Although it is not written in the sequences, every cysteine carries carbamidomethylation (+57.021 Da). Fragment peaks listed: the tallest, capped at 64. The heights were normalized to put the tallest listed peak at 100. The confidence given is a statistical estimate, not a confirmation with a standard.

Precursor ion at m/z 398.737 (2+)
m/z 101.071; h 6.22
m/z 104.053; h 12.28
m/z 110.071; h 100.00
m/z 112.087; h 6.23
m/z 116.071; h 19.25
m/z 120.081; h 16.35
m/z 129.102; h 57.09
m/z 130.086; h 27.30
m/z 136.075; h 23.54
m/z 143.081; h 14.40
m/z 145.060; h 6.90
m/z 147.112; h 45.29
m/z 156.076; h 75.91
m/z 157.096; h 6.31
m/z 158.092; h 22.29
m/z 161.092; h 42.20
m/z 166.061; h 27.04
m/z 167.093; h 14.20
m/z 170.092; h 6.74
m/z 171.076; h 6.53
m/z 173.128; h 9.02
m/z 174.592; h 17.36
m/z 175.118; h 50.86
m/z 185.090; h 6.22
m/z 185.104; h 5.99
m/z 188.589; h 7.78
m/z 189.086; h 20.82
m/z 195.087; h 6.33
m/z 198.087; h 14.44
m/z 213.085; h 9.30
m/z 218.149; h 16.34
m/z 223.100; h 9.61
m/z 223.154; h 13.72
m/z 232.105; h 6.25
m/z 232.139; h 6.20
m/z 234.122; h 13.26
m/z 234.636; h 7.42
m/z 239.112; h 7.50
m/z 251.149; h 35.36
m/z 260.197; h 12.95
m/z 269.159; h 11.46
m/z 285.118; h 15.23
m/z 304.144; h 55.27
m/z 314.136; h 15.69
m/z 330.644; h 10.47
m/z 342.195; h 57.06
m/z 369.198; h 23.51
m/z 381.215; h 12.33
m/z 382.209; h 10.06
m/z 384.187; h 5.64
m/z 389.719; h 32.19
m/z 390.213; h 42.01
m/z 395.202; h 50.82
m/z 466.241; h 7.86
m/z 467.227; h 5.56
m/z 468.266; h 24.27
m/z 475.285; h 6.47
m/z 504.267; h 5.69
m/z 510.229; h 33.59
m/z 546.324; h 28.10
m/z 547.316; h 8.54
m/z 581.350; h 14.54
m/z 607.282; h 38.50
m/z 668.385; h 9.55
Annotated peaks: 110.071 is H immonium, 129.102 is y_1-18, 130.086 is y_1-17, 147.112 is y_1, 218.149 is y_2, 223.154 is a_2, 251.149 is b_2, 342.195 is y_7^2+, 466.241 is b_5, 475.285 is y_5, 546.324 is y_6
Possible peptides: {"IHASGIAK": "very strong"}
Matched intensity: 30%
Cleavages seen: 6 of 7
Observed mass: 795.459 Da
Order not shown by the fragments: S4-G5

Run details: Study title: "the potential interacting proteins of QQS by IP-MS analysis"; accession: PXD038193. The sample comes from Arabidopsis thaliana. Experimental condition: material: anthers; time: flower stage 12-15; genotype: QQS overexpression (35S:QQS-Flag); extract: anti-FLAG immunoprecipitation. Protease for the digest: trypsin. MS2 spectra: HCD, acquired on LTQ.